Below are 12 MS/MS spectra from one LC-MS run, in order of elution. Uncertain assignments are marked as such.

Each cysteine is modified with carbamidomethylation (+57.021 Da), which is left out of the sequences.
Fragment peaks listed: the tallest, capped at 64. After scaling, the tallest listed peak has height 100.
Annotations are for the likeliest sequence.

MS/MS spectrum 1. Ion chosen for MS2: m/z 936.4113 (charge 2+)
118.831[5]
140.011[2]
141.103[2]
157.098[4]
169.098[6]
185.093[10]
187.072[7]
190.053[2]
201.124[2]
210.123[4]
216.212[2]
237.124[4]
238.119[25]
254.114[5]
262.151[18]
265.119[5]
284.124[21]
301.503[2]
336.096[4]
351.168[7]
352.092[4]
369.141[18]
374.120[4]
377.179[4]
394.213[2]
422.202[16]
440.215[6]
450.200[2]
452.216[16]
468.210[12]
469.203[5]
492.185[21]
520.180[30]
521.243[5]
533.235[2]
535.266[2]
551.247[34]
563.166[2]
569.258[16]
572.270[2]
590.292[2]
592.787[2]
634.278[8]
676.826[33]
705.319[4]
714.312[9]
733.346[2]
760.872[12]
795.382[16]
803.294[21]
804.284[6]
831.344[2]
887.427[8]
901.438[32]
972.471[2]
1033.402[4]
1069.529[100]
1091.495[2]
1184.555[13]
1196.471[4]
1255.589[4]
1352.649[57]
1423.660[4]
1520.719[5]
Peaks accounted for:
  262.151 y_2
  377.179 y_3
  634.278 y_5
  733.346 y_6
  901.438 y_8
  972.471 y_9
  1069.529 y_10
  535.266 y_10++
  1184.555 y_11
  592.787 y_11++
  1255.589 y_12
  1352.649 y_13
  676.826 y_13++
  1423.660 y_14
  1520.719 y_15
  760.872 y_15++
  185.093 b_2
  352.092 b_3
  520.180 b_5
  803.294 b_8
  795.382 y_16-H3PO4++
  254.114 b_3-H3PO4
  351.168 b_4-H3PO4
  422.202 b_5-H3PO4
  590.292 b_7-H3PO4
  705.319 b_8-H3PO4
  157.098 a_2
  492.185 a_5
  887.427 p-H3PO4++
  141.103 internal PA-CO
  169.098 internal PA
  187.072 internal AD
  284.124 internal PAD
  336.096 internal S[Phospho]PA
  452.216 internal PAPAD
Call: SPS[Phospho]PAPADPAPAVQEDSR, 98%

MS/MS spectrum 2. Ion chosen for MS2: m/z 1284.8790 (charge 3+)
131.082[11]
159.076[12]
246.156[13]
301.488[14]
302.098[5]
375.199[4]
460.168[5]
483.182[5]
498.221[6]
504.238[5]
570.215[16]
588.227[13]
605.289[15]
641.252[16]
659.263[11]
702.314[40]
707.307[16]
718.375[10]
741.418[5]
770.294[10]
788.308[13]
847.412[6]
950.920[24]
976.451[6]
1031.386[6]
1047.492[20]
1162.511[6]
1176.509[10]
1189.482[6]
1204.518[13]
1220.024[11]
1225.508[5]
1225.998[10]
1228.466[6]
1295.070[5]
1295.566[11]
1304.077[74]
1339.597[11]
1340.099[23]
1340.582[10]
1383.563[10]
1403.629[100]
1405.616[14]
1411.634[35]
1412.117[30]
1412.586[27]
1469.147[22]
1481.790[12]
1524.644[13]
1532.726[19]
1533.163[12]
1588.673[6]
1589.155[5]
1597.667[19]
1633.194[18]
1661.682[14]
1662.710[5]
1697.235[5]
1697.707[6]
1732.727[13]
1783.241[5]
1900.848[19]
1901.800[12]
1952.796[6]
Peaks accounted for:
  246.156 y_2
  375.199 y_3
  504.238 y_4
  605.289 y_5
  718.375 y_6
  847.412 y_7
  976.451 y_8
  1047.492 y_9
  1162.511 y_10
  1403.629 y_13
  702.314 y_13++
  1661.682 y_15
  1732.727 y_16
  1900.848 y_18
  950.920 y_18++
  1176.509 y_23++
  1220.024 y_24++
  1304.077 y_26++
  1339.597 y_27++
  1411.634 y_29++
  159.076 b_2
  460.168 b_5
  588.227 b_7
  659.263 b_8
  788.308 b_9
  1295.070 y_26-H2O++
  1295.566 y_26-NH3++
  1588.673 y_32-NH3++
  570.215 b_7-H2O
  641.252 b_8-H2O
  770.294 b_9-H2O
  1228.466 b_14-NH3
  131.082 a_2
  302.098 internal EGN[Deamidated]
  498.221 internal PAAEE
  1340.099 y_27++ isotope
Call: SAEGN[Deamidated]GAAEQNGSAPASGHGEAPAAEEPGSDAEELTEEAR with an M+1 precursor, 85%

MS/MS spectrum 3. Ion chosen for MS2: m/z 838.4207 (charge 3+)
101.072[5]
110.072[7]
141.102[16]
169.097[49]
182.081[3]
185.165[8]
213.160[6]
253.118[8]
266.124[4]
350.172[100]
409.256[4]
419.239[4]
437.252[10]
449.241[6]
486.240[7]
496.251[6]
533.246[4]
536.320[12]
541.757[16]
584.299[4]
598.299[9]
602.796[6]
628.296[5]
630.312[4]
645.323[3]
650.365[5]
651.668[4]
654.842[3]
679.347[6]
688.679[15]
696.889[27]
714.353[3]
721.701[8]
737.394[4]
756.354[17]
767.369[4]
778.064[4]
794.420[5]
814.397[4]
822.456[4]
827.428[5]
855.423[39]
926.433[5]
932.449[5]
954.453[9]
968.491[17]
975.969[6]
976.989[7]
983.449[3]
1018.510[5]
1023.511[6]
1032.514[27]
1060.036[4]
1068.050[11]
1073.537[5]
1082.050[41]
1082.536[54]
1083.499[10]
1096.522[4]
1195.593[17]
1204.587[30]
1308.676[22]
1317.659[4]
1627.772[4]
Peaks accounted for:
  182.081 y_1
  253.118 y_2
  350.172 y_3
  449.241 y_4
  714.353 y_6
  1204.587 y_10
  602.796 y_10++
  767.369 y_20+++
  213.160 b_2
  437.252 b_4
  536.320 b_5
  650.365 b_6
  737.394 b_7
  794.420 b_8
  954.453 b_9
  541.757 b_10++
  1195.593 b_11
  598.299 b_11++
  1308.676 b_12
  654.842 b_12++
  968.491 b_17++
  1032.514 b_18++
  1082.050 b_19++
  419.239 b_4-H2O
  533.246 b_10-NH3++
  1023.511 b_18-H2O++
  1073.537 b_19-NH3++
  185.165 a_2
  409.256 a_4
  141.102 internal PA-CO
  169.097 internal PA
  266.124 internal QH
  628.296 internal PQHQH
  756.354 internal PQHQHQ
  101.072 immonium Q
  110.072 immonium H
Call: VLSHVNSGCQLLPQHQHQVPAY with an M+1 precursor, 99%

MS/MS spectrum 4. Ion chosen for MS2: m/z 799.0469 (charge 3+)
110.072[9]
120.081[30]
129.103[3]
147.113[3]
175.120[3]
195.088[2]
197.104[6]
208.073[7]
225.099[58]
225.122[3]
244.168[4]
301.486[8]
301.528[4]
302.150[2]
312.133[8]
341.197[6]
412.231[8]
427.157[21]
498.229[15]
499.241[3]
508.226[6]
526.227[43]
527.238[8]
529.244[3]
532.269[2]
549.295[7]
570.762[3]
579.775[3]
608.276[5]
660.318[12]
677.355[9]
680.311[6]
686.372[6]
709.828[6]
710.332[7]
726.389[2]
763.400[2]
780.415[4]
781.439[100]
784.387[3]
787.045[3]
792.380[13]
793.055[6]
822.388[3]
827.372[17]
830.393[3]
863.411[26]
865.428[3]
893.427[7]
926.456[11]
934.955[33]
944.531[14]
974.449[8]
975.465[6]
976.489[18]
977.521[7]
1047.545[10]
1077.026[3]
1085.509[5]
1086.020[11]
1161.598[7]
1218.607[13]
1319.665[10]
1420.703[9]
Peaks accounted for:
  147.113 y_1
  341.197 y_3
  412.231 y_4
  549.295 y_5
  677.355 y_6
  792.380 y_7
  863.411 y_8
  976.489 y_9
  1047.545 y_10
  1161.598 y_11
  1218.607 y_12
  1319.665 y_13
  660.318 y_13++
  1420.703 y_14
  784.387 y_15++
  934.955 y_18++
  1085.509 y_21++
  225.099 b_2
  312.133 b_3
  427.157 b_4
  526.227 b_5
  680.311 b_7
  827.372 b_8
  974.449 b_9
  709.828 b_14++
  129.103 y_1-H2O
  532.269 y_5-NH3
  926.456 y_18-NH3++
  975.465 y_19-H2O++
  1077.026 y_21-NH3++
  508.226 b_5-H2O
  529.244 b_10-H2O++
  579.775 b_11-H2O++
  608.276 b_12-H2O++
  197.104 a_2
  793.055 p-NH3+++
  195.088 internal GH
  302.150 internal PGF
  110.072 immonium H
  120.081 immonium F
  710.332 b_14++ isotope
  1086.020 y_21++ isotope
Call: SHSDVPGFFTTGNALADQHAGHK with an M+1 precursor, 99%

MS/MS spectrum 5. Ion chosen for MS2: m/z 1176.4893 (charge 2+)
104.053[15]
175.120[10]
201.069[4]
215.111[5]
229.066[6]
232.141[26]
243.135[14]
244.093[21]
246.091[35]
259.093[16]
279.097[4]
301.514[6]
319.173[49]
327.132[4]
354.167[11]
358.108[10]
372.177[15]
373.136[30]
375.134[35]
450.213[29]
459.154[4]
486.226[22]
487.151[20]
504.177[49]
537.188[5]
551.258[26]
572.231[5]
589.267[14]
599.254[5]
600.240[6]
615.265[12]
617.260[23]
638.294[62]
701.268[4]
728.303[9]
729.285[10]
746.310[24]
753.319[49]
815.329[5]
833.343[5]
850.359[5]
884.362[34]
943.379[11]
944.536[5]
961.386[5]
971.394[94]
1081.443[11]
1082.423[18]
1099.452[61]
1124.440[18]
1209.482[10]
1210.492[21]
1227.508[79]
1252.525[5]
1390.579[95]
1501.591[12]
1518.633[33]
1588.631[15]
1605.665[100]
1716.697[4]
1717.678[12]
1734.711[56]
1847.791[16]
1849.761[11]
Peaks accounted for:
  175.120 y_1
  232.141 y_2
  319.173 y_3
  450.213 y_4
  551.258 y_5
  638.294 y_6
  753.319 y_7
  884.362 y_8
  971.394 y_9
  1099.452 y_10
  1227.508 y_11
  1390.579 y_12
  1518.633 y_13
  1605.665 y_14
  1734.711 y_15
  1847.791 y_16
  246.091 b_2
  375.134 b_3
  504.177 b_4
  617.260 b_5
  746.310 b_6
  833.343 b_7
  961.386 b_8
  1252.525 b_10
  1081.443 y_10-H2O
  1082.423 y_10-NH3
  1210.492 y_11-NH3
  1588.631 y_14-NH3
  1716.697 y_15-H2O
  1717.678 y_15-NH3
  229.066 b_2-NH3
  358.108 b_3-NH3
  487.151 b_4-NH3
  599.254 b_5-H2O
  600.240 b_5-NH3
  815.329 b_7-H2O
  943.379 b_8-H2O
  589.267 a_5
  243.135 internal EL
  244.093 internal NE
  259.093 internal EE
  354.167 internal EEL-H2O
  372.177 internal EEL
  373.136 internal NEE
  104.053 immonium M
Call: MNEELESQYQQSMDSTMSGR with an M+1 precursor, 99%

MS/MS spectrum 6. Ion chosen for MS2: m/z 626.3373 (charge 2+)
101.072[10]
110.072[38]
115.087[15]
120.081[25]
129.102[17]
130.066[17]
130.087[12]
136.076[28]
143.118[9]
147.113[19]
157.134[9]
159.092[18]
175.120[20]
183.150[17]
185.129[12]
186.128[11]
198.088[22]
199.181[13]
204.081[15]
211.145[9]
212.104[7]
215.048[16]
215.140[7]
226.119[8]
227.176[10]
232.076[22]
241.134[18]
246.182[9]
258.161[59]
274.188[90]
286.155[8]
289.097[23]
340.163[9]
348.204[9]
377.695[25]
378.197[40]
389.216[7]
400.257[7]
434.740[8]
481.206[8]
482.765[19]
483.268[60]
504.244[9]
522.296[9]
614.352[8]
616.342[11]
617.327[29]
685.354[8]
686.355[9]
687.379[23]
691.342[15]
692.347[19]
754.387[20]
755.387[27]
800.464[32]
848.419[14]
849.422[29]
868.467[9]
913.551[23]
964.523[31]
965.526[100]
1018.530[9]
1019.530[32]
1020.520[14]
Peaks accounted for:
  175.120 y_1
  274.188 y_2
  389.216 y_3
  504.244 y_4
  617.327 y_5
  754.387 y_6
  377.695 y_6++
  964.523 y_8
  482.765 y_8++
  286.155 b_2
  258.161 a_2
  348.204 internal PLH
  481.206 internal HLDD
  691.342 internal PLHLDD
  110.072 immonium H
  159.092 immonium W
  378.197 y_6++ isotope
  483.268 y_8++ isotope
  692.347 internal PLHLDD isotope
  755.387 y_6 isotope
  965.526 y_8 isotope
Call: WVPLHLDDVR with an M+2 precursor, 90%

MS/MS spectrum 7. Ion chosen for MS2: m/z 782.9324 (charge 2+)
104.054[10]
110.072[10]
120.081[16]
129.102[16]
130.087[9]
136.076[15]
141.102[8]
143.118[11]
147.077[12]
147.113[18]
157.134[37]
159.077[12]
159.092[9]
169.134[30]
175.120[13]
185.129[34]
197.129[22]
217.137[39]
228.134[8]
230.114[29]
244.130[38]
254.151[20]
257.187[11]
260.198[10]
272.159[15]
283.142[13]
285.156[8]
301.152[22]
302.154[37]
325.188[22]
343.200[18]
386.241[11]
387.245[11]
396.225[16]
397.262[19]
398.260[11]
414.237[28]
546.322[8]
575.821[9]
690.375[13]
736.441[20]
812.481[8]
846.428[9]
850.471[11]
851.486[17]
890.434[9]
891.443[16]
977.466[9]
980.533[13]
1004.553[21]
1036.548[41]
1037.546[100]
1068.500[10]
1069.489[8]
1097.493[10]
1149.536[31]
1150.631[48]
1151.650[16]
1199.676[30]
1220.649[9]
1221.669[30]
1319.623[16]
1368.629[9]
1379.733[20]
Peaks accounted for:
  147.113 y_1
  260.198 y_2
  397.262 y_3
  736.441 y_6
  850.471 y_7
  1036.548 y_9
  1220.649 y_11
  185.129 b_2
  272.159 b_3
  343.200 b_4
  414.237 b_5
  1037.546 b_11
  129.102 y_1-H2O
  130.087 y_1-NH3
  254.151 b_3-H2O
  325.188 b_4-H2O
  396.225 b_5-H2O
  157.134 a_2
  386.241 a_5
  230.114 internal SAA
  110.072 immonium H
Call: ALSAALGENPLEHLK with an M+2 precursor, 50% / ALSAALGEN[Deamidated]PLEHLK with an M+1 precursor, 45%

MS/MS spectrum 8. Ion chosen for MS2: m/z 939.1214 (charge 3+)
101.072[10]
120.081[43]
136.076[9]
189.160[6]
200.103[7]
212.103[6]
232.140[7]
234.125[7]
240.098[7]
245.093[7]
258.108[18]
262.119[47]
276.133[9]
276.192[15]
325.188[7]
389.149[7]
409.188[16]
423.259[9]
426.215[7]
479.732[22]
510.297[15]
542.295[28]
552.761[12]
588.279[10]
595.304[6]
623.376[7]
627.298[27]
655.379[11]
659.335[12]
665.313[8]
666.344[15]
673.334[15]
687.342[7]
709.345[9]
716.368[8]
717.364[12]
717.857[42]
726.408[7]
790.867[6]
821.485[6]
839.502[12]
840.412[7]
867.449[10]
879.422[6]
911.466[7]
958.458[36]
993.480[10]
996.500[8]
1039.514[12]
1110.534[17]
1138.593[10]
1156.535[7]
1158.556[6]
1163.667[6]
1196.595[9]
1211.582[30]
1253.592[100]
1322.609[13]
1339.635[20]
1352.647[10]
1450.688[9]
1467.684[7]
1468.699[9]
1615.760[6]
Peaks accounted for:
  232.140 y_2
  716.368 y_6
  879.422 y_7
  993.480 y_8
  1156.535 y_9
  1253.592 y_10
  627.298 y_10++
  1352.647 y_11
  1110.534 y_20-NH3++
  258.108 b_3-H2O
  325.188 internal QVP
  389.149 internal SM[Oxidation]PG
  588.279 internal PGYAAQ
  101.072 immonium Q
  136.076 immonium Y
Call: STSM[Oxidation]PGPLSPGYAAQVPYNYNQLEGR with an M+2 precursor, 75% / STSMP[Oxidation]GPLSPGYAAQVPYNYNQLEGR with an M+2 precursor, 5% / STSMPGPLSP[Oxidation]GYAAQVPYNYNQLEGR with an M+2 precursor, 5%

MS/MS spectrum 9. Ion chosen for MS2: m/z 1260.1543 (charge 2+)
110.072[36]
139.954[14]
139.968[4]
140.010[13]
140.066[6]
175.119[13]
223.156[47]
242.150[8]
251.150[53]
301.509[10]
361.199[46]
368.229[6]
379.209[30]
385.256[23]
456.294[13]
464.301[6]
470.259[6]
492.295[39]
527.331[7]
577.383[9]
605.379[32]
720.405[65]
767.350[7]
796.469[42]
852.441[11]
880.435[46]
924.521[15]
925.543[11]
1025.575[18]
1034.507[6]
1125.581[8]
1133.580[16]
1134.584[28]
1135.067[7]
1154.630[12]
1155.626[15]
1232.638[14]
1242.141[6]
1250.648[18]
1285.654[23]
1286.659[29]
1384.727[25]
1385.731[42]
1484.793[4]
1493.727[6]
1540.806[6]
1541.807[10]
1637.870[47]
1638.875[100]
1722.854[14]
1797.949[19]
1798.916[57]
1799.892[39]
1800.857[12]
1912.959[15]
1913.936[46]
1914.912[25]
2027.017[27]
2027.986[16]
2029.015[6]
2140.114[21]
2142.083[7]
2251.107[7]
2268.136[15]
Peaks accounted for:
  175.119 y_1
  385.256 y_3
  456.294 y_4
  527.331 y_5
  796.469 y_8
  924.521 y_10
  1025.575 y_11
  1285.654 y_13
  1384.727 y_14
  1540.806 y_16
  1637.870 y_17
  251.150 b_2
  379.209 b_3
  492.295 b_4
  605.379 b_5
  720.405 b_6
  880.435 b_7
  1034.507 b_9
  1133.580 b_10
  1232.638 b_11
  368.229 y_3-NH3
  361.199 b_3-H2O
  223.156 a_2
  464.301 a_4
  577.383 a_5
  852.441 a_7
  1250.648 p-NH3++
  242.150 internal IQ
  470.259 internal QLLD
  110.072 immonium H
  1134.584 b_10 isotope
  1286.659 y_13 isotope
  1385.731 y_14 isotope
  1541.807 y_16 isotope
  1638.875 y_17 isotope
Call: HIQLLDCPGVVMETGAPTAAAPLR with an M+2 precursor, 99%

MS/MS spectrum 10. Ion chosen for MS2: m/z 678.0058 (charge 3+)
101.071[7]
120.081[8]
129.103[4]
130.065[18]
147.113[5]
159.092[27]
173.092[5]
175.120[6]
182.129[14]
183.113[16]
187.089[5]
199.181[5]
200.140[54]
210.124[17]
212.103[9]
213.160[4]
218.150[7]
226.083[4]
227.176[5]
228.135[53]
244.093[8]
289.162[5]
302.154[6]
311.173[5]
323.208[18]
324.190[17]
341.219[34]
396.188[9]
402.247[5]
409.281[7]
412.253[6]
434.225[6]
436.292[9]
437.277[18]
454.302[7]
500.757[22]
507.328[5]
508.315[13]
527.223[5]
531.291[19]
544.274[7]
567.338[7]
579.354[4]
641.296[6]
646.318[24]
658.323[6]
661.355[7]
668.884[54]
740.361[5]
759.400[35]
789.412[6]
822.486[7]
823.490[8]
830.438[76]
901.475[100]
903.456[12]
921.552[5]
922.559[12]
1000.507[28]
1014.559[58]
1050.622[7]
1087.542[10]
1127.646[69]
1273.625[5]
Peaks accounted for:
  147.113 y_1
  218.150 y_2
  434.225 y_4
  661.355 y_6
  789.412 y_7
  903.456 y_8
  1000.507 y_9
  500.757 y_9++
  1087.542 y_10
  544.274 y_10++
  1273.625 y_11
  244.093 b_2
  658.323 b_6
  129.103 y_1-H2O
  200.140 y_2-H2O
  226.083 b_2-H2O
  396.188 b_4-H2O
  641.296 b_6-NH3
  740.361 b_7-NH3
  101.071 immonium Q
  159.092 immonium W
Call: ENLGMLVWSPNQNLSEAK with an M+2 precursor, 99%

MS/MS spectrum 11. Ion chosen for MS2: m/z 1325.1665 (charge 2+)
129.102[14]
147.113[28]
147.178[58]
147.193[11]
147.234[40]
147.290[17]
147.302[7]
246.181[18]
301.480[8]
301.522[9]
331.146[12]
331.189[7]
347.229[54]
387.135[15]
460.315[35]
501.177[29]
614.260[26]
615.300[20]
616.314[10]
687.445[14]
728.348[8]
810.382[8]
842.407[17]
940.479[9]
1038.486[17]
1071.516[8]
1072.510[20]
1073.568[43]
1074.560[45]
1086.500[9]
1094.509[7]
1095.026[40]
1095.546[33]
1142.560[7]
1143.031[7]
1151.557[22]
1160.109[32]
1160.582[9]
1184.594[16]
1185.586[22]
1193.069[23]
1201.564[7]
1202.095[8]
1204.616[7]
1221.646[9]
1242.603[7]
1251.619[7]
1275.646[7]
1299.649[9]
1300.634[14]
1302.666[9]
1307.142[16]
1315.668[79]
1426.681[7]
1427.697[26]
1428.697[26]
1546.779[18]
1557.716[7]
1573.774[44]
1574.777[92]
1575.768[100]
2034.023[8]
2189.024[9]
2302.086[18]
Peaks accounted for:
  147.113 y_1
  246.181 y_2
  347.229 y_3
  460.315 y_4
  687.445 y_6
  1073.568 y_9
  615.300 b_5
  940.479 b_8
  1071.516 b_9
  1184.594 b_10
  1299.649 b_11
  1427.697 b_12
  1574.777 b_13
  1094.509 b_18++
  1201.564 b_20++
  129.102 y_1-H2O
  1557.716 b_13-NH3
  1193.069 b_20-NH3++
  1242.603 b_21-NH3++
  1315.668 p-NH3++
  387.135 internal PCE
  501.177 internal PCEN
  614.260 internal PCENL
  1072.510 b_9 isotope
  1428.697 b_12 isotope
  1575.768 b_13 isotope
Call: LSEERPEVMLN[Deamidated]QFPCENLLTVK with an M+2 precursor, 85%

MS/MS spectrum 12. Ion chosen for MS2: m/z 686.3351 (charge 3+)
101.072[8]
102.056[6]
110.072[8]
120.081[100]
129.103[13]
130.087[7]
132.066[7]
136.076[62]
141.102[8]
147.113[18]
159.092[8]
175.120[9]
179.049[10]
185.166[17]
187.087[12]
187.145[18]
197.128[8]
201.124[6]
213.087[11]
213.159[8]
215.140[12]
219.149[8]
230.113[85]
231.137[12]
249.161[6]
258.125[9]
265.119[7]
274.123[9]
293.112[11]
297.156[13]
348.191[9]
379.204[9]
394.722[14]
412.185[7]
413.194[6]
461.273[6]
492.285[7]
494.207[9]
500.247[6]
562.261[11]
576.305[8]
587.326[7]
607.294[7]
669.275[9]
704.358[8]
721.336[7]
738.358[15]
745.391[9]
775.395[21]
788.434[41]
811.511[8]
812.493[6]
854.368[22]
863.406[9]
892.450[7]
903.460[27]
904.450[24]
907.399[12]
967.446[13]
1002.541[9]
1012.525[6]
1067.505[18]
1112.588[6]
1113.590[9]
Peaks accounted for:
  147.113 y_1
  379.204 y_3
  492.285 y_4
  788.434 y_7
  394.722 y_7++
  903.460 y_8
  1002.541 y_9
  274.123 b_2
  494.207 b_4
  607.294 b_5
  721.336 b_6
  907.399 b_8
  129.103 y_1-H2O
  130.087 y_1-NH3
  297.156 internal PAQ
  412.185 internal DPAQ
  101.072 immonium Q
  120.081 immonium F
  136.076 immonium Y
Call: LCYGLNADFVDPAQITMK with an M+1 precursor, 99%

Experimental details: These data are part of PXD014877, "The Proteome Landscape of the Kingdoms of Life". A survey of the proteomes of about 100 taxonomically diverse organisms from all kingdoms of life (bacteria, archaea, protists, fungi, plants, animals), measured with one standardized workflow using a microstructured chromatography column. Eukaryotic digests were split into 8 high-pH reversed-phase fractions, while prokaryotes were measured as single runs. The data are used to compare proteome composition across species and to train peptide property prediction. Experimental condition: organism: Gallus gallus; fraction: high-pH fraction 7. Proteins were subjected to digestion with trypsin. Instrument: Q Exactive; fragmentation: HCD.